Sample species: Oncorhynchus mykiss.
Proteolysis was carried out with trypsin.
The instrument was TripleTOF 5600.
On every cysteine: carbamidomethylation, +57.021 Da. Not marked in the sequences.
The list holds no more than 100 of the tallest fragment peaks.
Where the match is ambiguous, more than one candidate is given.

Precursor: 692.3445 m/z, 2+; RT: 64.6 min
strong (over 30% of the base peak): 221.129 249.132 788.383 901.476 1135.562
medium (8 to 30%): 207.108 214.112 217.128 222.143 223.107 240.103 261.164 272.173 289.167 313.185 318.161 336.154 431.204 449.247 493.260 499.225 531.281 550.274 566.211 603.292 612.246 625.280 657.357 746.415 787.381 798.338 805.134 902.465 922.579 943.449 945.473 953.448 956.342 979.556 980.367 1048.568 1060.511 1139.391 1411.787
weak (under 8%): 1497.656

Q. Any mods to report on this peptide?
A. No modification to report.

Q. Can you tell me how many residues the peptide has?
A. The peptide has 11 residues.

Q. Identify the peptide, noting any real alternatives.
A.
  TFSFLEQEINR	almost certain, 98%

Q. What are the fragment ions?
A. a2 (221.129), y2 (289.167), b3 (336.154), y4 (531.281), y6 (788.383), y7 (901.476), y9 (1135.562)

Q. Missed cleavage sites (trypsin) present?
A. Count: 0.

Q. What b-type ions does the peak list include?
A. b3.